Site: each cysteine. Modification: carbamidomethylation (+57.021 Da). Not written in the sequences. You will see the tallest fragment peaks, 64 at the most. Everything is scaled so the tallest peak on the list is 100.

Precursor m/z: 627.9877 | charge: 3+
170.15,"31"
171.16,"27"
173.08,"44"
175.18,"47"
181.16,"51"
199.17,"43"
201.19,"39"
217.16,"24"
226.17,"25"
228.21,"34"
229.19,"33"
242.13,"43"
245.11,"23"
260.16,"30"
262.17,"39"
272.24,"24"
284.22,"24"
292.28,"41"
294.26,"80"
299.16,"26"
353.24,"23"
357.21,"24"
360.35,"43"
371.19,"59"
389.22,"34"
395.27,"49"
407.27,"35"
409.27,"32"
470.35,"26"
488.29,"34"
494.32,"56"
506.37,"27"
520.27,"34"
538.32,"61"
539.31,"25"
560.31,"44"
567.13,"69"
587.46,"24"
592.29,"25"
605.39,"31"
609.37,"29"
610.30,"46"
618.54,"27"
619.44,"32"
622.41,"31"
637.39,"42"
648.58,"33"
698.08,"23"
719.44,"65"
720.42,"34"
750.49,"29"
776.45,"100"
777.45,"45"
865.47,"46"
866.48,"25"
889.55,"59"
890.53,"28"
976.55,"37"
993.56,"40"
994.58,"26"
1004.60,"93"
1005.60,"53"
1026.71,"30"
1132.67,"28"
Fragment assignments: y(7) (776.45), y(9) (1004.60), y(10)²⁺ (567.13), y(6) (719.44), b(4)-H2O (371.19), y(8) (889.55), y(4) (494.32), y(9) M+1 (1005.60), y(3) (395.27), y(1) (175.18), y(7) M+1 (777.45), b(2) (173.08), y(6)²⁺ (360.35), b(3)-H2O (242.13), b(9) (993.56), b(4) (389.22), y(6) M+1 (720.42), b(5) (488.29), y(11)²⁺ (648.58), y(5) (622.41), b(3) (260.16), b(7) (750.49), y(8) M+1 (890.53), y(10) (1132.67), b(9) M+1 (994.58), b(6) (587.46), y(12)²⁺ (698.08)
Interpretation: DGSEVVYKDLGPQVGYR (secure, 99%)
Mods: none
Molecular formula: C83H128N22O28
Backbone bonds with an ion: 14 of 16
From protein: Putative enoyl-CoA reductase (ENCR, Q57ZC7)

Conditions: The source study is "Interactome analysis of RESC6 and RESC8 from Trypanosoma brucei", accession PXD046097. Organism(s): Trypanosoma brucei. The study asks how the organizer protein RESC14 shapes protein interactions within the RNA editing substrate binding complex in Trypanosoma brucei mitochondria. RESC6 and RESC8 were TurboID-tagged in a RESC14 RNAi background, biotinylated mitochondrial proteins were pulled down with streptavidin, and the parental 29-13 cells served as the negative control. The sample: strain: procyclic form 29-13; material: mitochondrial extract; extract: streptavidin pulldown of biotinylated proteins; genotype: RESC8-TurboID, RESC14 RNAi. Digestion was done with trypsin. Instrument: Orbitrap Fusion Lumos (fragmentation by HCD). The fragment scans are low resolution (about ±0.5 m/z).